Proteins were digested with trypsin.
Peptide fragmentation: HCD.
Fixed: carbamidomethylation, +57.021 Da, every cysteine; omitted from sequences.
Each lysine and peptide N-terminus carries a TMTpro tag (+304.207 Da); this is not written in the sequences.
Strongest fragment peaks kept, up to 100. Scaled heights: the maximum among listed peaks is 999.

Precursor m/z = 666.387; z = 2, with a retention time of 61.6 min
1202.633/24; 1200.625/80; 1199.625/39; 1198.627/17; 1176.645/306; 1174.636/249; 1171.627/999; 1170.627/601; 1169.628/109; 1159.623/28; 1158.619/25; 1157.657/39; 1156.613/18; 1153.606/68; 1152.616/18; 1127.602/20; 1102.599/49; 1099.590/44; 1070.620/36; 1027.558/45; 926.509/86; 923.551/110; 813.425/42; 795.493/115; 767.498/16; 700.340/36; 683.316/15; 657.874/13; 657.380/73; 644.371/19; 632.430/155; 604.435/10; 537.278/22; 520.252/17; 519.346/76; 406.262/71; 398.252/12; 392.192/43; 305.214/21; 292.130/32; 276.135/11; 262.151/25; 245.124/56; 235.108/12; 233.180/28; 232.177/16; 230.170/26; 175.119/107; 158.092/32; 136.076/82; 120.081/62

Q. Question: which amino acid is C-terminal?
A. Residue: arginine (R).

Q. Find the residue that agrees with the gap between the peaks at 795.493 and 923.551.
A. The peaks are 128.058 apart, matching glutamine (Q) with residue mass 128.059.

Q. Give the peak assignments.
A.
| m/z | ion |
|---|---|
| 120.08 | immonium F |
| 136.08 | immonium Y |
| 158.09 | y1-NH3 |
| 175.12 | y1 |
| 245.12 | y2-NH3 |
| 262.15 | y2 |
| 305.21 | whole tag |
| 392.19 | y3-NH3 |
| 406.26 | b1 |
| 519.35 | b2 |
| 520.25 | y4-NH3 |
| 537.28 | y4 |
| 604.44 | a3 |
| 632.43 | b3 |
| 657.38 | precursor-H2O^2 |
| 657.87 | precursor-NH3^2 |
| 683.32 | y5-NH3 |
| 700.34 | y5 |
| 767.50 | a4 |
| 795.49 | b4 |
| 813.43 | y6 |
| 923.55 | b5 |
| 926.51 | y7 |
| 1070.62 | b6 |
| 1157.66 | b7 |

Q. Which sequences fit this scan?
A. TILYQFSR
Match probability: 99%
Other candidates: none

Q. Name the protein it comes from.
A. WD repeat and FYVE domain-containing protein 3 (Wdfy3, Q6VNB8), residues 2098 to 2105.

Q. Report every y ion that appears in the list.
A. y1, y2, y4, y5, y6 and y7.